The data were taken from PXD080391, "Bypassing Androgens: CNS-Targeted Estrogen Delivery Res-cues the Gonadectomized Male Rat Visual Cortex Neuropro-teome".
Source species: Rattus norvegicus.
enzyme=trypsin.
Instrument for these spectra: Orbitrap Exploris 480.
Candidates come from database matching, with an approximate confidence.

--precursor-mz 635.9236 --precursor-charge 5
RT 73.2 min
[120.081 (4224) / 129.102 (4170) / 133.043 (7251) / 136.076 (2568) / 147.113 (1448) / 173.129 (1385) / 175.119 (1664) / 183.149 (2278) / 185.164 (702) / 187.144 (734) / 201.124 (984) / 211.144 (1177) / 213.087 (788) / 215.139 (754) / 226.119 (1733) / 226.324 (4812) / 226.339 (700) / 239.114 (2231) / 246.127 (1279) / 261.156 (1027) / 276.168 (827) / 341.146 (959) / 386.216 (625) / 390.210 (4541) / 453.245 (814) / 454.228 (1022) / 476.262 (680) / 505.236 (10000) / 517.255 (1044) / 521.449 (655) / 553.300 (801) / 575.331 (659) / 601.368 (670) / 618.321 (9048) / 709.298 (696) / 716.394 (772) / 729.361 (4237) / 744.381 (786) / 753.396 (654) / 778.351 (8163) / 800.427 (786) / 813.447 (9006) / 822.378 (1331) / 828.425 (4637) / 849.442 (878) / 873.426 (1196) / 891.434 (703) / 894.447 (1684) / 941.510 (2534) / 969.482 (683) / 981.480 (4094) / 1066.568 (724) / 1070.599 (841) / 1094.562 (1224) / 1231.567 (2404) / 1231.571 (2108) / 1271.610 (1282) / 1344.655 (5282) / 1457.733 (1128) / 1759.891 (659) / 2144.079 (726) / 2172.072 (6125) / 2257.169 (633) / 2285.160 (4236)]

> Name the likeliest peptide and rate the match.
* HTTIFEVLPQKADRDQYELLC(cam)LDNTR: secure, 99%

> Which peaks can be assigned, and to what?
y_1+ (175.119); y_2+ (276.168); y_3+ (390.210); y_4+ (505.236); y_5+ (618.321); y_6+ (778.351); y_7+ (891.434); b_2+ (239.114); b_4+ (453.245); b_6+ (729.361); b_7+ (828.425); b_8+ (941.510); b_18+ (2172.072); b_19+ (2285.160); y_7-H2O+ (873.426); a_7+ (800.427); a_18+ (2144.079); a_19+ (2257.169); LP-CO internal (183.149); TI-CO internal (187.144); LP internal (211.144); TI internal (215.139); PQ internal (226.119); immonium F (120.081); immonium C(cam) (133.043); immonium Y (136.076)

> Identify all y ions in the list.
y1, y2, y3, y4, y5, y6 and y7.